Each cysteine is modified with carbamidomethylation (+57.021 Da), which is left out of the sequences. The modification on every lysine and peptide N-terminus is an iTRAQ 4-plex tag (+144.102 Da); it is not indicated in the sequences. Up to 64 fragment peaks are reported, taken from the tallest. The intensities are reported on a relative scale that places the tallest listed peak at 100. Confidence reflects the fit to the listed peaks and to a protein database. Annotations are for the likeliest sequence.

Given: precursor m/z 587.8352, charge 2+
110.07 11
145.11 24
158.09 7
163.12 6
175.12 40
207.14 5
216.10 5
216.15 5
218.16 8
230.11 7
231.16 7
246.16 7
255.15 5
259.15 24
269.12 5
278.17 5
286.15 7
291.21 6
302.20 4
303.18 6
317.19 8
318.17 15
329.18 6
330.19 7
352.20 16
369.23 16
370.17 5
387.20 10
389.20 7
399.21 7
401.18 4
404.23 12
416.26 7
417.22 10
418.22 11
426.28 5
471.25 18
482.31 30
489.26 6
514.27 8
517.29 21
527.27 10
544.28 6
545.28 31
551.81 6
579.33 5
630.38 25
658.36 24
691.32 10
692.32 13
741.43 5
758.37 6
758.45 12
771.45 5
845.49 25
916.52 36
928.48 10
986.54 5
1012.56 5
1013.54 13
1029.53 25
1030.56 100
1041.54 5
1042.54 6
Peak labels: 145.11 (intact tag), 158.09 (y1-NH3), 175.12 (y1), 231.16 (a1), 259.15 (b1), 286.15 (y2-NH3), 302.20 (a2), 303.18 (y2), 329.18 (int. SQL), 330.19 (b2), 387.20 (y3-NH3), 399.21 (b3-H2O), 404.23 (y3), 417.22 (b3), 527.27 (b4-H2O), 545.28 (b4), 579.33 (prec-NH3(2+)), 658.36 (b5), 741.43 (y6-NH3), 758.45 (y6), 771.45 (b6), 845.49 (y7), 916.52 (y8)
Peptide: NASQLITQR, high
Modified residues: only the fixed ones
Elemental formula: C46[13C]3H87N16[15N]O16
Share of listed intensity explained: 40%
Cleavages seen: 8 of 8
Species: Mus musculus
Specificity: one end was not made by the enzyme
Stretches of unproven order: none

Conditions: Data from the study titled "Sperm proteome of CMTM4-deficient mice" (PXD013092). The sample analysed here came from Mus musculus. Conditions of this sample: material: sperm; itraq mix: Cmtm4 knockout and wild type. The protease used was trypsin. These spectra were measured on Q Exactive.